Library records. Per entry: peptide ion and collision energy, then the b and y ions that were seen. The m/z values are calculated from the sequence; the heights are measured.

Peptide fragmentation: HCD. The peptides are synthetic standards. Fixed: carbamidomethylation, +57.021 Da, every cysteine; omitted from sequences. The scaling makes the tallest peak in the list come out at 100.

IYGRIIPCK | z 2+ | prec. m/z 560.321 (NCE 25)
147.113   17 (y1)
277.155   5 (b2)
307.143   8 (y2)
358.726   4 (b6++)
404.196   91 (y3)
407.253   5 (b7++)
422.247   2 (y7++)
487.268   3 (b8++)
490.277   3 (b4)
503.779   13 (y8++)
517.280   2 (y4)
603.361   5 (b5)
630.364   1 (y5)
716.445   100 (b6)
813.498   2 (b7)
843.487   15 (y7)
973.529   18 (b8)
1006.550   8 (y8)

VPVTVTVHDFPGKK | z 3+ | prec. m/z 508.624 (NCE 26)
147.113   13 (y1)
197.128   39 (b2)
275.208   1 (y2)
288.679   1 (y5++)
296.197   6 (b3)
332.229   1 (y3)
397.245   4 (b4)
414.722   13 (y7++)
417.248   6 (b8++)
429.282   10 (y4)
464.256   2 (y8++)
474.761   6 (b9++)
514.780   9 (y9++)
548.295   2 (b10++)
564.314   15 (y10++)
576.350   9 (y5)
597.361   3 (b6)
614.838   86 (y11++)
625.332   1 (b12++)
664.372   100 (y12++)
689.380   5 (b13++)
691.377   11 (y6)
696.429   1 (b7)
712.898   99 (y13++)
828.436   6 (y7)
927.505   2 (y8)
1028.552   3 (y9)
1095.583   1 (b10)
1127.621   1 (y10)
1228.668   1 (y11)

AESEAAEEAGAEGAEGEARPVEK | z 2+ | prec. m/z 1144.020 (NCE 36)
201.087   63 (b2)
276.155   4 (y2)
288.119   68 (b3)
417.162   7 (b4)
472.277   27 (y4)
488.199   22 (b5)
559.236   6 (b6)
628.378   7 (y5)
688.278   7 (b7)
699.415   36 (y6)
885.479   44 (y8)
1014.521   29 (y9)
1085.559   15 (y10)
1142.580   76 (y11)
1271.623   59 (y12)
1342.660   44 (y13)
1399.681   100 (y14)
1470.718   73 (y15)
1599.761   42 (y16)
1728.803   30 (y17)
1799.841   19 (y18)

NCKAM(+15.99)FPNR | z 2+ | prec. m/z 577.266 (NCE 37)
175.119   29 (y1)
267.145   3 (y4++)
275.081   52 (b2)
289.162   3 (y2)
386.215   73 (y3)
403.176   5 (b3)
440.229   42 (y7++)
474.213   21 (b4)
520.244   31 (y8++)
533.283   61 (y4)
621.248   4 (b5)
680.318   49 (y5)
751.356   100 (y6)
879.451   40 (y7)

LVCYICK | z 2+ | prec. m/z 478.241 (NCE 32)
147.113   35 (y1)
213.160   32 (b2)
307.143   67 (y2)
372.164   14 (y5++)
373.190   7 (b3)
420.228   29 (y3)
421.699   4 (y6++)
583.291   24 (y4)
743.321   100 (y5)
842.390   22 (y6)

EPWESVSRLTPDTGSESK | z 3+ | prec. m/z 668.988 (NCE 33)
147.113   23 (y1)
227.103   3 (b2)
234.145   54 (y2)
363.187   4 (y3)
410.688   15 (y8++)
450.219   12 (y4)
507.241   21 (y5)
542.775   3 (b9++)
595.804   5 (y11++)
608.289   54 (y6)
639.320   25 (y12++)
688.854   25 (y13++)
732.370   100 (y14++)
778.373   6 (b14++)
796.892   72 (y15++)
820.368   87 (y8)
889.931   41 (y16++)
921.416   9 (y9)
971.458   3 (b8)
1034.500   3 (y10)
1277.633   3 (y12)

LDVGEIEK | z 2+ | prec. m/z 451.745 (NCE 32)
147.113   47 (y1)
229.118   58 (b2)
276.155   31 (y2)
389.239   27 (y3)
514.251   8 (b5)
518.282   8 (y4)
575.304   69 (y5)
674.372   100 (y6)
789.399   90 (y7)

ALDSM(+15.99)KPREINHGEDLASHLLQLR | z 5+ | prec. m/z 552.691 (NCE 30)
175.119   17 (y1)
185.128   57 (b2)
288.203   9 (y2)
300.155   9 (b3)
321.719   3 (y5++)
380.189   4 (b7++)
390.248   32 (y6++)
416.262   33 (y3)
433.764   17 (y7++)
469.283   6 (y8++)
470.238   6 (b12+++)
489.245   3 (b13+++)
496.935   12 (y13+++)
522.761   3 (b9++)
525.825   21 (y9++)
529.346   100 (y4)
532.260   8 (b14+++)
534.950   4 (y14+++)
570.602   9 (b15+++)
572.644   7 (y15+++)
583.338   14 (y10++)
608.297   18 (b16+++)
631.976   4 (b17+++)
636.324   31 (b11++)
642.430   65 (y5)
647.859   9 (y11++)
676.370   44 (y12++)
700.043   25 (y18+++)
742.742   10 (y19+++)
744.900   7 (y13++)
779.489   9 (y6)
855.399   8 (b15++)
858.463   14 (y15++)
866.521   9 (y7)
911.941   5 (b16++)
947.460   6 (b17++)
990.976   3 (b18++)